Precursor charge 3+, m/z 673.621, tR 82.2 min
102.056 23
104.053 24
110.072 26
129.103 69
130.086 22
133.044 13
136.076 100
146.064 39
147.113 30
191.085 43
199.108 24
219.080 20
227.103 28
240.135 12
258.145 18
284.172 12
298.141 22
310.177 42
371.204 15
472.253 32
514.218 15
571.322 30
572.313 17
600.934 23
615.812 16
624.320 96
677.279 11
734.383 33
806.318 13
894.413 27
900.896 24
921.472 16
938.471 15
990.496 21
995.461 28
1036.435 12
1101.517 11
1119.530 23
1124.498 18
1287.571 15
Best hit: MSPEASEYETC(cam)YVTSHK
Assignment confidence: very strong, 99%
Could also be: none close
Modifications: carbamidomethylation on C11; Backbone bonds with an ion: 11 of 16; Protein: Cleavage stimulation factor subunit 1 (CSTF1, Q05048)
Peaks accounted for:
102.056  Imm-E
104.053  Imm-M
110.072  Imm-H
129.103  y1-H2O
130.086  y1-NH3
133.044  Imm-C(cam)
136.076  Imm-Y
147.113  y1
191.085  a2
199.108  internal PE-CO
219.080  b2
227.103  internal PE
284.172  y2
298.141  internal PEA
371.204  y3
472.253  y4
514.218  internal PEASE
571.322  y5
600.934  y15+++
677.279  internal PEASEY
734.383  y6
894.413  y7
900.896  y15++
995.461  y8
1124.498  y9
1287.571  y10

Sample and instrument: The biological source of the sample is Homo sapiens. Recorded for this sample: material: cultured cells; method: SILAC triplex (light, medium, heavy), Q Exactive HCD DDA; mixed cell types: embryonic stem cells, embryonic stem cell-derived MSC, bone marrow-derived MSC; extract: chromatin-bound protein fraction; fraction: 3. Note that fragmentation was by HCD.